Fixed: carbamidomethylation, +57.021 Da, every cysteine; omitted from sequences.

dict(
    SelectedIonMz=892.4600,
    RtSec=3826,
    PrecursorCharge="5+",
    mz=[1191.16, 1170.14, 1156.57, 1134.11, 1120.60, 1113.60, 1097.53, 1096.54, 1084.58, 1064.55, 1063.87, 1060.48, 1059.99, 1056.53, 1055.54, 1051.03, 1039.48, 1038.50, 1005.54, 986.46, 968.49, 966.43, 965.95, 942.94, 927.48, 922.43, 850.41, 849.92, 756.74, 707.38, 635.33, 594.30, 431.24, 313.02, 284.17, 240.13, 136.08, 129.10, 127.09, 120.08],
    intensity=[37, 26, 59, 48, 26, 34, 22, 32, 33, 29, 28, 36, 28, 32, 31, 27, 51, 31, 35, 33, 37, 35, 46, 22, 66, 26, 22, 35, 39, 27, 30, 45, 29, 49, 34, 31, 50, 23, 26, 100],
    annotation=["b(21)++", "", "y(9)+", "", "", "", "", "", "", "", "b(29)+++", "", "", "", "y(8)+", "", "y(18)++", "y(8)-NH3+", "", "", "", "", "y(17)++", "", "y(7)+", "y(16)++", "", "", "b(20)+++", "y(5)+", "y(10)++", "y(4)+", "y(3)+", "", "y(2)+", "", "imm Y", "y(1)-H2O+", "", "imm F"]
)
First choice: (ac)-ASVGMYLISKYIRKNTDSVVIFSGEGSDELTQGYIYFHK (prob. 85%)
PTMs: acetylation on the N-terminus; Monoisotopic mass: 4457.2253 Da; Precursor error: +8.6 ppm; Share of listed intensity explained: 52%; Backbone bonds with an ion: 12 of 38; Protein: Asparagine synthetase [glutamine-hydrolyzing] (ASNS, P08243); Location: 341-379; Neutral mass: 4457.264 Da; Order not fixed by the main ion series: A1-V20, G24-E29, G33-Y34, H38-K39

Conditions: Derived from Homo sapiens. Proteolytic enzyme: trypsin. Fragmentation was done with HCD.